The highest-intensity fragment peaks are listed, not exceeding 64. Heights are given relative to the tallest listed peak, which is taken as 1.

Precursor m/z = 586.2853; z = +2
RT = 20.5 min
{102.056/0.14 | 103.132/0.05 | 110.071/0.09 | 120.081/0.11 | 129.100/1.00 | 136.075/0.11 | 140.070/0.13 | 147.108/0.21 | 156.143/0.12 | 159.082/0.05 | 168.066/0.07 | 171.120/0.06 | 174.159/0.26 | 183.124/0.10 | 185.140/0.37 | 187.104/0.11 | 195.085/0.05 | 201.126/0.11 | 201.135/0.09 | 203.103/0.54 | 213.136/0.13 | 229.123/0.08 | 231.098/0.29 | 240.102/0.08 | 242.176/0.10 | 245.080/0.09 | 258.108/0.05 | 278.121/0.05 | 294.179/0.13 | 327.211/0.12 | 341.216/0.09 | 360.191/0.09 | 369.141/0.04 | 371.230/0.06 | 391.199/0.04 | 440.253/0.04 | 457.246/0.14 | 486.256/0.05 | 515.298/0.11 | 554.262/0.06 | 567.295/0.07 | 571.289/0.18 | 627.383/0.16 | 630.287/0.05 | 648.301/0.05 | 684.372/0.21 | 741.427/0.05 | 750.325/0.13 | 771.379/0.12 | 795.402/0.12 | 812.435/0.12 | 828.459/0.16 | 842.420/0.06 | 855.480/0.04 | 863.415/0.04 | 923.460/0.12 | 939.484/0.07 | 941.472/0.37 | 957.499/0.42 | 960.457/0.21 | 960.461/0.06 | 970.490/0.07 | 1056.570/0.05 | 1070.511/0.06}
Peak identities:
m/z 294.179: y2
m/z 457.246: y3
m/z 571.289: y4
m/z 684.372: y5
m/z 812.435: y6
m/z 941.472: y7
m/z 1070.511: y8
m/z 231.098: b2
m/z 554.262: y4-NH3
m/z 795.402: y6-NH3
m/z 923.460: y7-H2O
m/z 203.103: a2
m/z 391.199: int(LNY)
m/z 102.056: imm E
m/z 120.081: imm F
m/z 136.075: imm Y
Peptide matches:
#1 TEEQLNYFK, 0.99
Molecular formula: C53H78N12O18; Calculated monoisotopic mass: 1170.5557 Da; Mass error: +0.3 ppm; Matched intensity: 32%; Cleavages seen: 7 of 8; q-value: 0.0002; Measured neutral mass: 1170.556 Da

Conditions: Cleavage enzyme: trypsin.